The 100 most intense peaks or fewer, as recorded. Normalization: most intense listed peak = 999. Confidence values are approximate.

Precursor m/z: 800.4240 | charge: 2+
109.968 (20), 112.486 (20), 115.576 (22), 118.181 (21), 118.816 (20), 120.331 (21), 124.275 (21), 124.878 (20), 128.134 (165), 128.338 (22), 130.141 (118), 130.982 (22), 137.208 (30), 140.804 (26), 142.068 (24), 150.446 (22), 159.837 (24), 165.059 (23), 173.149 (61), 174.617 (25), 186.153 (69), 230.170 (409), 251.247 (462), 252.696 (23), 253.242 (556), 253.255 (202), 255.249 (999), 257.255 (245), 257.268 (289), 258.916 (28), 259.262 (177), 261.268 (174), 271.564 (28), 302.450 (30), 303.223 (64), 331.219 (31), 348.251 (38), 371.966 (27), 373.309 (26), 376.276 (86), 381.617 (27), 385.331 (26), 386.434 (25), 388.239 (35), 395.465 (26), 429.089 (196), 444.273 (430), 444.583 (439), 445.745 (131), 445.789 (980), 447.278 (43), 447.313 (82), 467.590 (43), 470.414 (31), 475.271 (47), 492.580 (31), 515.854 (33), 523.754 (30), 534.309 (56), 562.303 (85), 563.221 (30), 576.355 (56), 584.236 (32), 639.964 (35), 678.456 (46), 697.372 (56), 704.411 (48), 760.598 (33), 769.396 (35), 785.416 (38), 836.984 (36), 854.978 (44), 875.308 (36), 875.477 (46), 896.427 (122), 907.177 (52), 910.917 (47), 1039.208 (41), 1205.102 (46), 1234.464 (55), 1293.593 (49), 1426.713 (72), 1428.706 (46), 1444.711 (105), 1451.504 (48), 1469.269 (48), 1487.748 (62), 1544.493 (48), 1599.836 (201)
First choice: [TMT6plex]-TGSSYGNQEAK[TMT6plex] (90%)
Precursor error: +1.8 ppm
Share of listed intensity explained: 19%
Protein's organism: Cyprinodon variegatus
Measured neutral mass: 1598.833 Da
Residues the ladder does not order: G6-N7
Interpreted peaks: tag reporter 128.134, tag reporter 130.141, intact tag 230.170, a1+ 303.223, b1+ 331.219, y1+ 376.276, b2+ 388.239, a3+ 447.278, y2+ 447.313, b3+ 475.271, a4+ 534.309, b4+ 562.303, y3+ 576.355, y4+ 704.411, y6+ 875.477, b7+ 896.427, p+ 1599.836

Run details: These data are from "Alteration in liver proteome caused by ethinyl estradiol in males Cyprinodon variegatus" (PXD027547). Derived from Cyprinodon variegatus. Conditions of this sample: run type: fraction series; material: liver; sex: male; TMT mix: 5 ethinyl estradiol 100 ng/L pools and 5 solvent control (DMSO) pools; time: 7 days exposure. Proteolysis: trypsin. Acquisition instrument: LTQ Orbitrap Elite.